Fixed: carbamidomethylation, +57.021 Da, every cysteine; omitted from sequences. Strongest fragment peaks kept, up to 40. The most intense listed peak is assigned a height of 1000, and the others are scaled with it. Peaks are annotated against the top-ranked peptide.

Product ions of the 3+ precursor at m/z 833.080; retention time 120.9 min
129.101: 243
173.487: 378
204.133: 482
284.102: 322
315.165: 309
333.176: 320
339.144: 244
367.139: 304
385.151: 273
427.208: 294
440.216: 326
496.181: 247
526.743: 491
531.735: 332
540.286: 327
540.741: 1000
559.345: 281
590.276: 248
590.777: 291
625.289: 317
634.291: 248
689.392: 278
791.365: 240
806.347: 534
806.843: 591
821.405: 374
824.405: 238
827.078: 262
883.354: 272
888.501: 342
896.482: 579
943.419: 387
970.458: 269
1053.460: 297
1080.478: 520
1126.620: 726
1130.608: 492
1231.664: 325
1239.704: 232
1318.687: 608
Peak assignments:
- 204.133: y_2 +GK
- 333.176: y_3 +E
- 559.345: y_5 +LL
- 888.501: y_8 +SLE
- 1130.608: y_12
- 1231.664: y_13 +T
- 1318.687: y_14 +S
- 284.102: b_2 +WN(-nh3)
- 385.151: b_3 +T
- 943.419: b_8
- 1080.478: b_9 +H
- 540.741: b_9(2+)
- 590.276: b_10(2+) +V
- 129.101: y_1-18
- 315.165: y_3-18
- 367.139: b_3-18
- 496.181: b_4-18
- 531.735: b_9-18(2+)
- 827.078: prec-18(3+)
- 590.777: b_10(2+) M+1
Sequences that fit:
  WN(-nh3)TEDKVSHVSTGGGASLELLEGK (very weak)
Measured neutral mass: 2496.218 Da

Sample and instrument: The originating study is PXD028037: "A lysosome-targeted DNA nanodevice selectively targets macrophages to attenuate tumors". The sample originates from Mus musculus. For digestion, trypsin was used. Spectra were acquired by HCD fragmentation; the instrument was Orbitrap Fusion Lumos.